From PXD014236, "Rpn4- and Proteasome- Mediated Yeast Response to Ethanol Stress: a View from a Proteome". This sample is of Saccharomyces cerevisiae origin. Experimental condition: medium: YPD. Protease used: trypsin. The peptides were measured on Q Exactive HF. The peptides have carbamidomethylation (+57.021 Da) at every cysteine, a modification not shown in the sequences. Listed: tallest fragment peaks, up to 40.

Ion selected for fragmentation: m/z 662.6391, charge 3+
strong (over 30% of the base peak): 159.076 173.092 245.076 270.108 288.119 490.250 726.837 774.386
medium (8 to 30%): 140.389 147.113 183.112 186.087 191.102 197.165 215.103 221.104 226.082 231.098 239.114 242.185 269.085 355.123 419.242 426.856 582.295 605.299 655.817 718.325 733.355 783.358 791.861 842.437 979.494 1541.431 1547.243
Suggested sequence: KLTQNQEHTEENEVDAT
Assignment confidence: 0.90
Formula: C80H128N24O35; Monoisotopic mass: 1984.8974 Da; Mass error: -1.0 ppm; Explained intensity: 38%; Bonds covered: 6 of 16; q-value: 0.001; Protein: Coatomer subunit beta (SEC26, P41810); Residues: 496-512; Neutral mass: 1984.895 Da; Residues whose order the peaks leave open: K1-L2, T3-E7, T9-E10, E11-N12, E13-D15, A16-T17
Peaks accounted for: [(191.102, "y(2)"), (242.185, "b(2)"), (842.437, "b(7)"), (979.494, "b(8)"), (490.250, "b(8)(2+)"), (605.299, "b(10)(2+)"), (726.837, "b(12)(2+)"), (173.092, "y(2)-H2O"), (288.119, "y(3)-H2O"), (718.325, "b(12)-NH3(2+)")]